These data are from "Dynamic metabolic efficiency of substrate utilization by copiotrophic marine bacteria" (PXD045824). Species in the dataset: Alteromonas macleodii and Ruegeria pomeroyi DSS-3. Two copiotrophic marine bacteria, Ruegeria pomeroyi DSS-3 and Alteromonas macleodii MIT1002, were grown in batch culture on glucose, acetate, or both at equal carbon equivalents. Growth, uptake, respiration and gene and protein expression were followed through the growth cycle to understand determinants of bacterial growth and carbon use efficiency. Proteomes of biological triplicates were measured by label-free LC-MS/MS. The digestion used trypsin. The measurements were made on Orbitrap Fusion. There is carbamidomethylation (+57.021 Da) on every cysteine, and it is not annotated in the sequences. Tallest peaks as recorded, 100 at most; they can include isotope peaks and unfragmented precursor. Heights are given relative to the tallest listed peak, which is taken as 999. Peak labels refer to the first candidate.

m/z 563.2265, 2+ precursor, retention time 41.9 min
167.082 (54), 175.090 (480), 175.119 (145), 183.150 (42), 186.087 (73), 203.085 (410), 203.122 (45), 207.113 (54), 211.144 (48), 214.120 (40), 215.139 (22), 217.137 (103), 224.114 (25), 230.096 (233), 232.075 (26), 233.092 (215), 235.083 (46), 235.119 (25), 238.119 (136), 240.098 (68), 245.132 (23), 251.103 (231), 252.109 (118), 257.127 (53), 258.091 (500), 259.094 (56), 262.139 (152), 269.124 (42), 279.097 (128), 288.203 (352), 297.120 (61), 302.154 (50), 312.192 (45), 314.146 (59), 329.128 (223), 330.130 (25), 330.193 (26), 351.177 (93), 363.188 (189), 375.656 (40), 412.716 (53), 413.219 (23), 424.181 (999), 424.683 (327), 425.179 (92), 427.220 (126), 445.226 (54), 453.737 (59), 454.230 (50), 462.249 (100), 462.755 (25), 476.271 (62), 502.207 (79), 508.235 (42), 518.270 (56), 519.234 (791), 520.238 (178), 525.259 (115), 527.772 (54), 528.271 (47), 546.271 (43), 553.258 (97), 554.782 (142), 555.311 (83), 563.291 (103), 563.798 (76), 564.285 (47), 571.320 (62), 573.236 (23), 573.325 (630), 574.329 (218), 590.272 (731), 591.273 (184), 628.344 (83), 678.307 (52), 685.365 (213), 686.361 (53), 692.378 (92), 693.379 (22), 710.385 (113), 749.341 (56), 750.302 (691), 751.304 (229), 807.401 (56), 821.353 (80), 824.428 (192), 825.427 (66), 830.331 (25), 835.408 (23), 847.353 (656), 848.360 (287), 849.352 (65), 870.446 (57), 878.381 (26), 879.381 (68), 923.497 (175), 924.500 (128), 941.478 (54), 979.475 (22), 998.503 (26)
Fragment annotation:
| m/z | ion |
|---|---|
| 175.119 | y1+ +R |
| 519.234 | y4+ +PCS |
| 590.272 | y5+ +A |
| 750.302 | y6+ +C |
| 375.656 | y6++ |
| 847.353 | y7+ +P |
| 424.181 | y7++ |
| 279.097 | b2+ +YD |
| 502.207 | y4-NH3+ |
| 830.331 | y7-NH3+ |
| 251.103 | a2+ |
| 329.128 | internal PCA |
| 330.130 | internal PCA M+1 |
| 424.683 | y7++ M+1 |
| 520.238 | y4+ M+1 |
| 591.273 | y5+ M+1 |
| 751.304 | y6+ M+1 |
| 848.360 | y7+ M+1 |
First choice: YDPCAPCSR 0.99
Molecular formula: C45H68N14O16S2
Monoisotopic mass: 1124.4379 Da
Mass error: +0.5 ppm
Matched intensity: 42%
Protein's organism: Ruegeria pomeroyi
Likely also present: AMVNHPLTDK (2+), giving b2+ 203.085, y2+ 262.139, b3+ 302.154, y3+ 363.188, y4+ 476.271, b5+ 553.258, y5+ 573.325, y6+ 710.385, y7+ 824.428, y8+ 923.497